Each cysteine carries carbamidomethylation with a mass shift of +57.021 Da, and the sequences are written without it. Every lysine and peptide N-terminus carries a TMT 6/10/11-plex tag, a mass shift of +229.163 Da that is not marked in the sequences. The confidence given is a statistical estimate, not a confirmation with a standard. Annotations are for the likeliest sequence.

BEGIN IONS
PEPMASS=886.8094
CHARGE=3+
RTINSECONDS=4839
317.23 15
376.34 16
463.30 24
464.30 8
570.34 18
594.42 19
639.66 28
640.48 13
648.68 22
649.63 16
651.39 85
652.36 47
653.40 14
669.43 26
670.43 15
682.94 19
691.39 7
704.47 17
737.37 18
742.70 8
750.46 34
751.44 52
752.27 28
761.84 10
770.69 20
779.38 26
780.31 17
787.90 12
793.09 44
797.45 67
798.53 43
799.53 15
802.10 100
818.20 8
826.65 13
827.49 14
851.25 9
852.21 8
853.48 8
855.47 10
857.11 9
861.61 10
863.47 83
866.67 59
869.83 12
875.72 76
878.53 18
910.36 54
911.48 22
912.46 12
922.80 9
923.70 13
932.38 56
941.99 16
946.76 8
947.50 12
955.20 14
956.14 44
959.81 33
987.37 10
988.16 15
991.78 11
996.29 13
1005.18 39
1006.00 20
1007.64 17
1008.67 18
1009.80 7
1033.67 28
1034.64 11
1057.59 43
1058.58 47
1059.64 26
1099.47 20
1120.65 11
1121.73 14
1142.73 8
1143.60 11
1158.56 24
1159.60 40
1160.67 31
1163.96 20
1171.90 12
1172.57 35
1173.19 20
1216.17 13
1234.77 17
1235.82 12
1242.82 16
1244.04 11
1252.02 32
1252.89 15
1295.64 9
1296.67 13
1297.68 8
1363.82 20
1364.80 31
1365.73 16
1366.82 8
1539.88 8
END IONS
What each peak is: b1 at 317.23, y1 at 376.34, y2 at 463.30, y2 iso1 at 464.30, b4 at 570.34, y3 at 594.42, y4 at 651.39, y4 iso1 at 652.36, b5 at 669.43, y5 at 750.46, b6 at 797.45, b6 iso1 at 798.53, y12++ at 826.65, y6 at 910.36, y6 iso1 at 911.48, b15++ at 955.20, b8 at 1007.64, y7 at 1057.59, b9 at 1120.65, y8 at 1158.56, y19++ at 1171.90, b10 at 1234.77, b10 iso1 at 1235.82, y9 at 1295.64, b11 at 1363.82
Ranking:
* SPVGVQPILNEHTFCVGMSK (0.99)
Mods: only the fixed ones; Chemical formula: C112[13C]8H194N28[15N]2O33S2; Calculated mass: 2657.4075 Da; Mass error: -0.4 ppm; Backbone bonds with an ion: 16 of 19; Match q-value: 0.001; Taxon: Homo sapiens; Precursor neutral mass: 2657.406 Da; Order taken from the database: P2-G4, P7-I8

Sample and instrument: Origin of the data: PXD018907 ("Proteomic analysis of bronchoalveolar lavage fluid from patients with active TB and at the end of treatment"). This sample is of Homo sapiens origin. Experimental condition: material: bronchoalveolar lavage fluid supernatant; mixed groups: active TB pretreatment and end of treatment in one TMT set; extract: albumin and IgG depleted, C18 StageTip fractionated peptides; fraction: fraction 8. The enzyme used for digestion was trypsin. The instrument was Orbitrap Fusion Lumos, and the fragmentation method was CID. Fragment masses are of low resolution, good to about 0.5 m/z.